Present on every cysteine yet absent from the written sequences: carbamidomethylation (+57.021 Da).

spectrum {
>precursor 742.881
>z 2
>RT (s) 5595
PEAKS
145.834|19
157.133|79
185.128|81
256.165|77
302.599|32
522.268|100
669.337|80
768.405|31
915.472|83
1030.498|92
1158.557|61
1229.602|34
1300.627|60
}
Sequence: AIAAQDFVFPSYR 0.99
Bond coverage: 8 of 12
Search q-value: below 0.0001
Precursor neutral mass: 1483.747 Da
Peak identities:
* 157.133 = a2
* 185.128 = b2
* 256.165 = b3
* 522.268 = y4
* 669.337 = y5
* 768.405 = y6
* 915.472 = y7
* 1030.498 = y8
* 1158.557 = y9
* 1229.602 = y10
* 1300.627 = y11

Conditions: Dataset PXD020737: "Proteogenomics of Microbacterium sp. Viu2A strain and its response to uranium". Material from Microbacterium sp. was analysed. The sample was digested using trypsin. Acquisition instrument: Q Exactive HF.